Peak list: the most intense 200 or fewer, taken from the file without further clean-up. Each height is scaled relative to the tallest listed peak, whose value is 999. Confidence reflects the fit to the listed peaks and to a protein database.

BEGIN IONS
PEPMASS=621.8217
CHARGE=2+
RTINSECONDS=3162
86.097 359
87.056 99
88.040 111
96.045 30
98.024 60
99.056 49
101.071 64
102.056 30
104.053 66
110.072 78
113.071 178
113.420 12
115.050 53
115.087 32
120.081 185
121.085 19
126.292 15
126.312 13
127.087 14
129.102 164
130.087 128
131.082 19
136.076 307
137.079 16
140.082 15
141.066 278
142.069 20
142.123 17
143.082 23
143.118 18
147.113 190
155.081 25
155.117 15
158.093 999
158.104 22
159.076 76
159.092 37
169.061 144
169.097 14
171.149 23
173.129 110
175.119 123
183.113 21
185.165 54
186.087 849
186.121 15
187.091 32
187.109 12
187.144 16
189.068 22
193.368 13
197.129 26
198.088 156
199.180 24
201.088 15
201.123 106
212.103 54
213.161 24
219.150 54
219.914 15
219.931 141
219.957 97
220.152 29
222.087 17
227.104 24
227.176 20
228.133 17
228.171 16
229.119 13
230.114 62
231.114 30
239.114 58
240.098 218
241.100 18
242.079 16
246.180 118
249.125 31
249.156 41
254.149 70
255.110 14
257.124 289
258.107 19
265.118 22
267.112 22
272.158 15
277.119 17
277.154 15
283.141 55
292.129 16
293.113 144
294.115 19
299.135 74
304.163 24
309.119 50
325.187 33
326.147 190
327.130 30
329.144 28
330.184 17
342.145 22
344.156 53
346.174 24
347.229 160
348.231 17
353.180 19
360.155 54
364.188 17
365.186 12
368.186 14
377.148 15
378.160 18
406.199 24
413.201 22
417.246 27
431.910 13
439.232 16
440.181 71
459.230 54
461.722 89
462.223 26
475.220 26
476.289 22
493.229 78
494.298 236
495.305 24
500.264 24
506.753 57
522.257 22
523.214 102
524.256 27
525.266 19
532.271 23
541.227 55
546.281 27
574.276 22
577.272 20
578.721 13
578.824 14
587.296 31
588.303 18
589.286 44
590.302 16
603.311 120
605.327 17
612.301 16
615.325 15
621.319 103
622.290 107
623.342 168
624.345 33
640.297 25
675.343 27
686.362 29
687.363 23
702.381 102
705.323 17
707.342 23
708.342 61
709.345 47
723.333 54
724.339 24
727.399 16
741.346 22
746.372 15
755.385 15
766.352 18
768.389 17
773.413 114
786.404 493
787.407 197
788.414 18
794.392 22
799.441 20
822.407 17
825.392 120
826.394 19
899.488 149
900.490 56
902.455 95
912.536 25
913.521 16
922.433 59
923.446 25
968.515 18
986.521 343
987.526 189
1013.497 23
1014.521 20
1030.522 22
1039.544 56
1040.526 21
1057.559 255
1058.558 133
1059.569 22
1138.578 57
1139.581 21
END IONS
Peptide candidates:
1. NAASIYEFTVK (0.99)
Elemental formula: C57H87N13O18 | Theoretical neutral mass: 1241.6292 Da | Share of listed intensity explained: 62% | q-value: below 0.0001 | Residues the ladder does not order: N1-A2, Y6-E7
Ion assignments: 147.113 y1 +K, 246.180 y2 +V, 347.229 y3 +T, 494.298 y4 +F, 786.404 y6 +YE, 899.488 y7 +I, 986.521 y8 +S, 1057.559 y9 +A, 186.087 b2 +NA, 257.124 b3 +A, 344.156 b4 +S, 129.102 y1-H2O, 130.087 y1-NH3, 228.171 y2-H2O, 476.289 y4-H2O, 605.327 y5-H2O, 768.389 y6-H2O, 968.515 y8-H2O, 1039.544 y9-H2O, 1040.526 y9-NH3, 169.061 b2-NH3, 239.114 b3-H2O, 240.098 b3-NH3, 326.147 b4-H2O, 327.130 b4-NH3, 439.232 b5-H2O, 87.056 a1, 158.093 a2, 115.087 int AA-CO, 131.082 int AS-CO, 141.066 int AS-H2O, 143.082 int AA, 159.076 int AS, 173.129 int SI-CO, 183.113 int SI-H2O, 201.123 int SI, 212.103 int AAS-H2O, 230.114 int AAS, 231.114 int FT-H2O, 249.125 int FT, 265.118 int YE-CO, 277.119 int EF, 277.154 int IY, 293.113 int YE, 346.174 int SIY-H2O, 364.188 int SIY, 406.199 int IYE, 440.181 int YEF, 493.229 int SIYE, 541.227 int YEFT, 86.097 imm L/I, 102.056 imm E, 120.081 imm F, 136.076 imm Y, 121.085 imm F iso1, 137.079 imm Y iso1, 142.069 int AS-H2O iso1, 187.091 b2 iso1, 241.100 b3-NH3 iso1, 294.115 int YE iso1, 348.231 y3 iso1, 495.305 y4 iso1, 787.407 y6 iso1, 788.414 y6 iso2, 900.490 y7 iso1, 987.526 y8 iso1, 1058.558 y9 iso1, 1059.569 y9 iso2

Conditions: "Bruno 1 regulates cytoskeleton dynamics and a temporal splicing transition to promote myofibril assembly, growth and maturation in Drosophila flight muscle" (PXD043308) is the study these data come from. Organism of origin: Drosophila melanogaster. Protein digestion was performed with trypsin. The instrument was Q Exactive HF, and the fragmentation method was HCD.